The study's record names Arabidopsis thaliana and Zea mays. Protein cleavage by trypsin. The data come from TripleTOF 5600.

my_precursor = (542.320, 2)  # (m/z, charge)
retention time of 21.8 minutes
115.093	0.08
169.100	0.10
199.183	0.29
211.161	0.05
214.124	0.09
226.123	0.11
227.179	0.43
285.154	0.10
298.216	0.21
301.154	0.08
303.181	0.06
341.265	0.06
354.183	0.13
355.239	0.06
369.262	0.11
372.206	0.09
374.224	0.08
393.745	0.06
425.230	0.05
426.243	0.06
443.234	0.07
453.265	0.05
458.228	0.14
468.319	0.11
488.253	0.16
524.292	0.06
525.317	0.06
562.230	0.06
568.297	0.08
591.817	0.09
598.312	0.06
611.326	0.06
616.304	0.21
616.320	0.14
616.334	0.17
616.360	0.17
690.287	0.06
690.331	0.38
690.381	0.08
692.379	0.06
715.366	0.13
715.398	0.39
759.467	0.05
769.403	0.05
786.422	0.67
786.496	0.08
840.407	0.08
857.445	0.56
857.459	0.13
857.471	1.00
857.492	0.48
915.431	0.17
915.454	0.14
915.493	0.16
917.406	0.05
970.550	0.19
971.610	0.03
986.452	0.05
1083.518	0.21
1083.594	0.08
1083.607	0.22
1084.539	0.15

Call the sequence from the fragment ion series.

Precursor neutral mass is 1082.625 Da (m/z 542.320, charge state 2+).

y series, reading in from the C-terminus, initial value water plus a proton (19.018):
y2 303.181: +284.163 = possibly Q + R (order not shown)
y3 374.224: +71.043 = A
y4 488.253: +114.029 = N
y5 616.320: +128.067 = Q
y6 715.398: +99.078 = V
y7 786.422: +71.024 = A
y8 857.459: +71.037 = A
y9 970.550: +113.091 = L/I
MH+ - last y ion: 113.08 = L/I

Start at 1.007 (a proton) and follow the b series from the N-terminus:
b2 227.179: +226.172 = possibly L/I + L/I
b3 298.216: +71.037 = A
b4 369.262: +71.046 = A
b5 468.319: +99.057 = V

From these steps alone: LLAAVQNA[284.163 Da]. Mass does not tell L from I, so L stands for either.

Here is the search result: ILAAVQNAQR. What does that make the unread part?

Gap 284.163 -> QR (284.160)
The peptide's calculated mass is 1082.620 Da.

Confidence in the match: very strong
Fragment assignments: 199.183 = a2 | 227.179 = b2 | 298.216 = b3 | 303.181 = y2 | 355.239 = internal LAAV | 369.262 = b4 | 374.224 = y3 | 468.319 = b5 | 488.253 = y4 | 616.320 = y5 | 715.398 = y6 | 769.403 = y7-NH3 | 786.422 = y7 | 840.407 = y8-NH3 | 857.459 = y8 | 970.550 = y9